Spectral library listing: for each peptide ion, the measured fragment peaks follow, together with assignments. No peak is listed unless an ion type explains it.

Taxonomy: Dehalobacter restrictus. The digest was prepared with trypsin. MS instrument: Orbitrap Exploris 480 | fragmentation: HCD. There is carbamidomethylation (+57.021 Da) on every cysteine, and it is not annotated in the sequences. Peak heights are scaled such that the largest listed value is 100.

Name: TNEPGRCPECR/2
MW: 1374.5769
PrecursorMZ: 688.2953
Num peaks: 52
112.087 5 imm. R-NH3
133.043 2 imm. C(cam)
157.109 1 y1-H2O
158.092 3 y1-NH3
175.119 23 y1
188.103 2 a2
198.088 2 b2-H2O
199.071 4 b2-NH3
216.098 37 b2
226.082 2 internal NE-H2O
244.093 4 internal NE
311.183 2 internal PGR
317.145 2 a3
318.123 7 y2-NH3
327.130 1 b3-H2O
328.114 7 b3-NH3
335.149 57 y2
345.140 12 b3
387.133 1 internal CPE
439.189 2 y6++
464.191 1 y3
471.215 1 internal PGRC
507.224 1 y8-H2O++
507.715 30 y8-NH3++
516.228 100 y8++
544.219 3 y4-NH3
561.244 20 y4
571.744 1 y9-H2O++
572.239 4 y9-NH3++
580.750 5 y9++
627.320 1 a6
629.258 3 y10-NH3++
637.770 4 y10++
655.316 9 b6
679.290 8 parent-H2O++
679.783 21 parent-NH3++
697.308 6 internal PGRCPE
704.250 2 y5-NH3
721.274 18 y5
787.351 4 a7
798.317 2 b7-NH3
815.345 5 b7
860.350 3 y6-NH3
917.371 11 y7-NH3
1013.446 10 y8-H2O
1014.424 51 y8-NH3
1024.412 2 b9-NH3
1031.450 2 y8
1041.441 38 b9
1143.466 8 y9-NH3
1173.474 3 a10
1201.471 6 b10
How sure: 99%

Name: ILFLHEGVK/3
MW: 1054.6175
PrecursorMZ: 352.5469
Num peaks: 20
110.071 51 imm. H
120.081 100 imm. F
129.102 67 y1-H2O
130.086 32 y1-NH3
147.113 64 y1
199.181 20 a2
227.176 5 b2
246.182 5 y2
285.156 10 y5++
303.203 9 y3
306.121 4 internal HEG-H2O
324.131 5 internal HEG
341.698 9 y6++
414.235 5 y4-H2O
415.232 10 y7++
423.197 8 internal HEGV
432.247 14 y4
569.303 31 y5
682.388 22 y6
829.457 14 y7
How sure: 99%

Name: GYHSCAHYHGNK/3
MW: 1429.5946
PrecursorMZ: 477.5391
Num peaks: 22
110.071 74 imm. H
129.102 100 y1-H2O
130.086 48 y1-NH3
136.076 50 imm. Y
147.113 63 y1
193.097 35 a2
261.155 3 y2
301.149 3 y3-NH3
318.177 10 y3
340.143 8 b3-H2O
358.151 9 b3
404.178 11 y10+++
455.235 13 y4
456.163 7 internal HSCA
493.714 4 y8++
537.233 13 y9++
596.753 5 y10-H2O++
605.762 8 y10++
618.298 9 y5
755.350 4 y6
813.302 6 b7
1073.451 3 y9
How sure: 99%

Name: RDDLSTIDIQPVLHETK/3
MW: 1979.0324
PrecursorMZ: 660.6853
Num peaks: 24
110.071 60 imm. H
129.102 65 y1-H2O
130.086 23 y1-NH3
147.113 46 y1
248.160 7 y2
330.165 8 internal TID
335.661 8 b6-H2O++
350.218 19 internal VLH
377.204 9 y3
392.202 7 b7-H2O++
467.259 7 y8-H2O++
569.265 10 b5-H2O
576.313 15 internal PVLHE
587.279 11 b5
627.349 14 y5
670.316 16 b6-H2O
688.324 33 b6
801.409 14 b7
823.467 73 y7
916.435 100 b8
933.521 12 y8-H2O
1029.524 18 b9
1157.580 7 b10
1158.580 8 b10 isotope
How sure: 99%

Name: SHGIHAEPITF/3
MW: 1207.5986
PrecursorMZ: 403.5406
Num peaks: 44
110.071 9 imm. H
120.081 100 imm. F
166.086 68 y1
183.149 26 internal PI-CO
195.088 3 internal HG
197.103 6 a2
197.128 3 internal IT-H2O
201.087 1 internal AE
209.104 4 internal HA
211.144 5 internal PI
215.139 3 internal IT
225.098 23 b2
227.102 6 internal EP
249.124 3 y2-H2O
251.150 2 internal IH
266.636 16 b5++
267.135 17 y2
282.120 6 b3
294.181 8 internal PIT-H2O
298.140 5 internal AEP
302.154 11 b6++
308.172 7 internal HGI
312.192 5 internal PIT
320.136 2 internal HAE-H2O
338.146 4 internal HAE
357.670 2 b7-H2O++
366.675 25 b7++
367.210 2 a4
379.210 3 internal GIHA
395.204 7 b4
406.198 3 b8-H2O++
415.201 64 b8++
435.200 3 internal HAEP
459.263 2 y4-H2O
471.744 2 b9++
504.266 3 a5
532.262 11 b5
575.303 3 a6
603.299 11 b6
704.344 5 a7
714.337 3 b7-H2O
732.341 33 b7
829.402 3 b8
942.482 3 b9
How sure: 99%

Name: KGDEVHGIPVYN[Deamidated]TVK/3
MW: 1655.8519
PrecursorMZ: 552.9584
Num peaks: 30
110.071 91 imm. H
129.102 100 y1-H2O
130.086 35 y1-NH3
136.076 50 imm. Y
147.113 67 y1
186.124 12 b2
246.181 12 y2
325.151 21 b6-NH3++
333.664 58 b6++
347.229 26 y3
353.661 33 b7-NH3++
362.175 99 b7++
411.224 25 y7++
418.717 10 b8++
462.256 27 y4
475.219 15 internal PVYN[Deamidated]
529.261 28 b5
576.266 9 internal PVYN[Deamidated]T
625.320 51 y5
638.321 10 a6
666.322 13 b6
695.345 8 a7
706.313 11 b7-NH3
723.341 40 b7
724.383 15 y6
803.432 10 y7-H2O
808.432 12 a8
821.440 99 y7
836.424 36 b8
991.552 9 y9
How sure: 99%